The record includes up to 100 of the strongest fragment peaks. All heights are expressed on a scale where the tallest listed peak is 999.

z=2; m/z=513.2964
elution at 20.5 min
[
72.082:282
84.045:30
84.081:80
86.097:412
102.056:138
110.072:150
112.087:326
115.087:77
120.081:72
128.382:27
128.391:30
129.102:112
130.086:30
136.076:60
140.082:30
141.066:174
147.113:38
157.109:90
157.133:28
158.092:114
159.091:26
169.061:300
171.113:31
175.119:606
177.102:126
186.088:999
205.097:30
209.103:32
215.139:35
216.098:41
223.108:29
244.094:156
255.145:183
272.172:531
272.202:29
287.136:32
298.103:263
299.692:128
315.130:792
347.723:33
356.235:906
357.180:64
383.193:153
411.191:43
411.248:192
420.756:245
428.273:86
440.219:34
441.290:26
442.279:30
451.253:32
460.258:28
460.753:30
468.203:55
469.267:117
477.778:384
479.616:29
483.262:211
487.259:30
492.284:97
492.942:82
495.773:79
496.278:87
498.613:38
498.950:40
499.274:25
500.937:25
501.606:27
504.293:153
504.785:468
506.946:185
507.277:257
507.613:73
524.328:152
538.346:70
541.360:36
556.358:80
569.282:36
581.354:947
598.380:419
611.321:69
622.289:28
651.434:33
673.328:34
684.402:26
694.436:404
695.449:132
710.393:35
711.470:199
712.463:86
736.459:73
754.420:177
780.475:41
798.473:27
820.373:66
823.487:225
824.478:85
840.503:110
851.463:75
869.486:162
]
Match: ANELGLRPR (99%)
Mods: none
Chemical formula: C43H76N16O13
Explained intensity: 70%
Bonds covered: 8 of 8
Protein's organism: Frankia alni
Observed mass: 1024.578 Da
Stretches of unproven order: none
Matched peaks: {"b2": 186.088, "y5-NH3": 581.354, "y6²⁺": 356.235, "b3": 315.130, "y1": 175.119, "y2": 272.172, "precursor-NH3²⁺": 504.785, "y5": 598.380, "immonium L/I": 86.097, "y6-NH3": 694.436, "y8²⁺": 477.778, "immonium R-NH3": 112.087, "b2-NH3": 169.061, "b3-NH3": 298.103, "y7²⁺": 420.756, "y7-NH3": 823.487, "y3-NH3": 411.248, "y2-NH3": 255.145, "b7": 754.420, "internal NE": 244.094, "precursor-H2O²⁺": 504.293, "y4-NH3": 524.328, "immonium E": 102.056, "y5²⁺": 299.692, "y8-NH3²⁺": 469.267, "a2": 158.092, "y7": 840.503, "y1-H2O": 157.109, "y3": 428.273, "internal NEL": 357.180, "b4-NH3": 411.191, "internal NE-CO": 216.098, "y4": 541.360, "y6-NH3²⁺": 347.723, "a3": 287.136, "internal LG": 171.113, "immonium E-H2O": 84.045}

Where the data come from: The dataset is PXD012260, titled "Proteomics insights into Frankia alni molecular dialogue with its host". The sample under study is from Frankia alni ACN14a. Proteomic profiling of the nitrogen-fixing actinobacterium Frankia alni ACN14a to define proteins involved in its molecular dialogue with its actinorhizal plant host. Conditions of this sample: strain: ACN14a. Proteolysis was carried out with trypsin. Measurements were performed with Q Exactive as the instrument.